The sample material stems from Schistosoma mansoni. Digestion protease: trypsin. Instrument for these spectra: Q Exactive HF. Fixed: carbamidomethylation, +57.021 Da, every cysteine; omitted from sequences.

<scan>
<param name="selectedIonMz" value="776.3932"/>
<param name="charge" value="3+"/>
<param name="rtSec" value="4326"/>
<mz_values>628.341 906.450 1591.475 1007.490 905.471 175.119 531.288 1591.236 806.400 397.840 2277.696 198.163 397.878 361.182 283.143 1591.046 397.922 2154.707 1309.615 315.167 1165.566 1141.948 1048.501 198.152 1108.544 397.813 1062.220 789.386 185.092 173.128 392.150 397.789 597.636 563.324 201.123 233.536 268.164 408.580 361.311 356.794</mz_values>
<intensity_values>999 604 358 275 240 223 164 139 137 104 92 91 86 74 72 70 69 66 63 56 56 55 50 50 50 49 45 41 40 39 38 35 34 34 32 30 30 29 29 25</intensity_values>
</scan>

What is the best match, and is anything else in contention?
KDLYANTVLSGGTTMFPGIADR
Match probability: 0.99

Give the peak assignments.
175.119 = y(1) | 361.182 = y(3) | 531.288 = y(5) | 628.341 = y(6) | 906.450 = y(8) | 1007.490 = y(9) | 1108.544 = y(10) | 1165.566 = y(11) | 1309.615 = y(13) | 806.400 = b(7) | 905.471 = b(8) | 173.128 = internal TV-CO | 201.123 = internal TV | 268.164 = internal PGI | 315.167 = internal NTV